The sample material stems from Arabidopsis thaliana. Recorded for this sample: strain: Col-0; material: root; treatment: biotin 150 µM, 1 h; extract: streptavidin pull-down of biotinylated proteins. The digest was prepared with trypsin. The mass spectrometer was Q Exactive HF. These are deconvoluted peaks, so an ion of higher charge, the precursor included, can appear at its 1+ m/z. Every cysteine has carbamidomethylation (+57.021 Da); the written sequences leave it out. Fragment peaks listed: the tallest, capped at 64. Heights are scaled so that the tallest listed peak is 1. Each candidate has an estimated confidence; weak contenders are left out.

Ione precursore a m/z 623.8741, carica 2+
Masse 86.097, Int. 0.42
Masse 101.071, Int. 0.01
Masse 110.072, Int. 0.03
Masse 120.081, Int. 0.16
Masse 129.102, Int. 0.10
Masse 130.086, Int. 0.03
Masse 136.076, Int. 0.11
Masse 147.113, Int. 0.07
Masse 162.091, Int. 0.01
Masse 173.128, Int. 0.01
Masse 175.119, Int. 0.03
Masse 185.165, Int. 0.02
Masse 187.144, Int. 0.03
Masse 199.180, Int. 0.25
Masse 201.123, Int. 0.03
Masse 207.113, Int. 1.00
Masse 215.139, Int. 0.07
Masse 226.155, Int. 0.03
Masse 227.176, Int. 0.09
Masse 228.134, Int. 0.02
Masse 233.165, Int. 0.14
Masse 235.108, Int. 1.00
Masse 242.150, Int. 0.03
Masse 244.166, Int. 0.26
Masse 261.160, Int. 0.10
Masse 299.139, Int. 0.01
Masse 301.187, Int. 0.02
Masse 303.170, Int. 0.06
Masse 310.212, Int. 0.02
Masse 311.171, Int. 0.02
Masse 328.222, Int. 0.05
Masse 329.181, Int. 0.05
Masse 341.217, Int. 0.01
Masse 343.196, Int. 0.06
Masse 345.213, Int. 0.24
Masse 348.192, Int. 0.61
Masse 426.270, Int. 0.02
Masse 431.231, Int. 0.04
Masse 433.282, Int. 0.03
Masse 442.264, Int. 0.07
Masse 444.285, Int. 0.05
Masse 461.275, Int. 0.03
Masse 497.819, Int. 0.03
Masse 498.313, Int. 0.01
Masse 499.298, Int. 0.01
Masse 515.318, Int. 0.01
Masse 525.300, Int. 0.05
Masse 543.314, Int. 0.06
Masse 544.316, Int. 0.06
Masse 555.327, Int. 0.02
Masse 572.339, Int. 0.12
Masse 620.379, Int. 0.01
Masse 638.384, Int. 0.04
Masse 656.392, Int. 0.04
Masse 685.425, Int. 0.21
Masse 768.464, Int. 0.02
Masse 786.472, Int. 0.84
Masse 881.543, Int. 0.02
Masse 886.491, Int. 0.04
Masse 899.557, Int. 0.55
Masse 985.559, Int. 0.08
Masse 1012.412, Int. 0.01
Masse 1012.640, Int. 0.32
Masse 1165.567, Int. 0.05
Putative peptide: SFLITIQVTPK
Posterior probability: 0.90
Other candidates: SFLLTIQVTPK [0.10]
Mass alone cannot separate the I and L versions.
PTMs: none | Molecular formula: C59H99N13O16 | Theoretical neutral mass: 1245.7333 Da | Mass error: +0.3 ppm | Cleavages seen: 9 of 10 | Measured neutral mass: 1245.734 Da
Peak identities for the leading candidate:
235.108  b2
207.113  a2
786.472  y7
348.192  b3
899.557  y8
86.097  Imm-L/I
1012.640  y9
244.166  y2
199.180  int(LI-28)
345.213  y3
685.425  y6
120.081  Imm-F
233.165  int(FL-28)
572.339  y5
261.160  int(FL)
129.102  y1-18
227.176  int(LI)
215.139  int(IT)
442.264  int(TIQV)
147.113  y1
343.196  int(TIQ)
544.316  b5-18
444.285  y4
329.181  int(QVT)
328.222  int(LIT)
187.144  int(IT-28)
242.150  int(IQ)
201.123  int(VT)
497.819  y9-18^2+
130.086  y1-17
226.155  y2-18
461.275  b4
433.282  a4
768.464  y7-18
228.134  int(QV)
881.543  y8-18
310.212  int(LIT-18)
426.270  y4-18
311.171  int(QVT-18)
341.217  int(IQV)
173.128  int(VT-28)
498.313  y9-17^2+
101.071  Imm-Q